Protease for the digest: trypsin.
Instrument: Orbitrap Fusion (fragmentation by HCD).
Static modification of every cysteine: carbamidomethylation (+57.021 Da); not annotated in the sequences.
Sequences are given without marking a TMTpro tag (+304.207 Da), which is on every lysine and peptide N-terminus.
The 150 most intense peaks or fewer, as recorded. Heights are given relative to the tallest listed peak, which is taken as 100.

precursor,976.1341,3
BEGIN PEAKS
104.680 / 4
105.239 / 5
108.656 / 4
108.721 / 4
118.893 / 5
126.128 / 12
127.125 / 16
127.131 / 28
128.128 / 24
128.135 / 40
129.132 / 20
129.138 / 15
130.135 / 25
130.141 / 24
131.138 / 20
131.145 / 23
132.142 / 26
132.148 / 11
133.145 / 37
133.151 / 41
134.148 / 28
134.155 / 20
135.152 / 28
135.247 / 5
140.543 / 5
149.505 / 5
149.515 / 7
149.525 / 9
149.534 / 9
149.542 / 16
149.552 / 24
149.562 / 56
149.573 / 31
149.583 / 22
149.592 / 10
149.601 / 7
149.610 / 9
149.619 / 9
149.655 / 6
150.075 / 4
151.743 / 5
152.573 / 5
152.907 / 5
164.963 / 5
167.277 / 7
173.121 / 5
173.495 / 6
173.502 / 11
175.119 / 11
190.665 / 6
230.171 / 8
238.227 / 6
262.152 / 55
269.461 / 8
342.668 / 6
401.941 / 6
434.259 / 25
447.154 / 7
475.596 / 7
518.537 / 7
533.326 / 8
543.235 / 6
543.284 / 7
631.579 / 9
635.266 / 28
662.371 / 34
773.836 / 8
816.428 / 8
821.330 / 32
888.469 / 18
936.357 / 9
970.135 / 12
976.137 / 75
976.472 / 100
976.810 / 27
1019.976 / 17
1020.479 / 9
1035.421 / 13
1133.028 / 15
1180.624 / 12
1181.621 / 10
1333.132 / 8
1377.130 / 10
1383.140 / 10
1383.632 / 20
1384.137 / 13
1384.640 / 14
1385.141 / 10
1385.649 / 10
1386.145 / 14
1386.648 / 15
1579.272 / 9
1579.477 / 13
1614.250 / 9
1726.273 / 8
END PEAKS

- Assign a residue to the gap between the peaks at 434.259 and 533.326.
  Measured gap 99.067 versus residue mass 99.068: a match to valine (V).

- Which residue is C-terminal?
  Arginine, written R.

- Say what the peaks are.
  y1 = 175.119, y2 = 262.152, y5 = 635.266, y7 = 821.330, y8 = 936.357, y9 = 1035.421, y15^2 = 1019.976, y17^2 = 1133.028, b1 = 434.259, b2 = 533.326, b3 = 662.371, b5 = 888.469, b18^2 = 1333.132, precursor-H2O^3 = 970.135, precursor^3 = 976.137, tag reporter = 126.128, tag reporter = 127.125, tag reporter = 127.131, tag reporter = 128.128, tag reporter = 128.135, tag reporter = 129.132, tag reporter = 129.138, tag reporter = 130.135, tag reporter = 130.141, tag reporter = 131.138, tag reporter = 131.145, tag reporter = 132.142, tag reporter = 132.148, tag reporter = 133.145, tag reporter = 133.151, tag reporter = 134.148, tag reporter = 134.155, tag reporter = 135.152, precursor^3+i = 976.472, precursor^3+2i = 976.810, y15^2+i = 1020.479

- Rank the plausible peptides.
  EVEPEPTEEKDVDADEEDSR
Probability: 99%

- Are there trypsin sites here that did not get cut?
  1 missed, following K10.